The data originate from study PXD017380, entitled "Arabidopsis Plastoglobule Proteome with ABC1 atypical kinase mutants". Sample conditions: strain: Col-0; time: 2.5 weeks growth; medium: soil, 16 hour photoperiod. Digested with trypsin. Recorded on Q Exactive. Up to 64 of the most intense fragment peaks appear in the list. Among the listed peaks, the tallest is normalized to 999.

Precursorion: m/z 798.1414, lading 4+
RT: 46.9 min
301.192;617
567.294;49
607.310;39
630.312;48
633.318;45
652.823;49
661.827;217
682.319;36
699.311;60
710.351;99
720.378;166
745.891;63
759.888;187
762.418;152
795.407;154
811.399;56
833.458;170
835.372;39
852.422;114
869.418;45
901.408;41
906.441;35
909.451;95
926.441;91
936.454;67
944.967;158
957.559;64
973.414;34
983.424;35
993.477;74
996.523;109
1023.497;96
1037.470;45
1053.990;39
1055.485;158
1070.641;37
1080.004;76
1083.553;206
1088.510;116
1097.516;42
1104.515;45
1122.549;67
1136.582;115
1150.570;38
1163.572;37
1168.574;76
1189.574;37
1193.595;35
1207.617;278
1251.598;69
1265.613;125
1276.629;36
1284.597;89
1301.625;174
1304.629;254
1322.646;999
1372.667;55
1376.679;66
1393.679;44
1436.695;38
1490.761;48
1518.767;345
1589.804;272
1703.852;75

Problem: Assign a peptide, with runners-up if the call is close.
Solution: GPIENLFDHLADPVANNAW[+31.9898]SYATNFVPGK [90%]

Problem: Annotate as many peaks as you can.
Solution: 301.19 y3+, 762.42 y7+, 833.46 y8+, 996.52 y9+, 1083.55 y10+, 1301.63 y11+, 1372.67 y12+, 1023.50 b9+, 1136.58 b10+, 1207.62 b11+, 1322.65 b12+, 661.83 b12++, 710.35 b13++, 1518.77 b14+, 759.89 b14++, 1589.80 b15+, 795.41 b15++, 1703.85 b16+, 852.42 b16++, 909.45 b17++, 944.97 b18++, 1097.52 b20++, 1284.60 y11-NH3+, 607.31 b6-NH3+, 1304.63 b12-H2O+, 652.82 b12-H2O++, 936.45 b18-NH3++, 1088.51 b20-H2O++, 567.29 PVANNA internal

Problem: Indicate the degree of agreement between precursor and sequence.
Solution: That is an error of +5.1 ppm, since the calculated m/z is 798.1374.

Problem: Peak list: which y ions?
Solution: y3, y7, y8, y9, y10, y11 and y12.

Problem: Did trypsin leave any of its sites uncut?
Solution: No missed sites.

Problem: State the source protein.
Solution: Chlorophyll a-b binding protein 2.2, chloroplastic (LHCB2.2, Q9S7J7), residues 237 to 265 (shared; other genes: 1).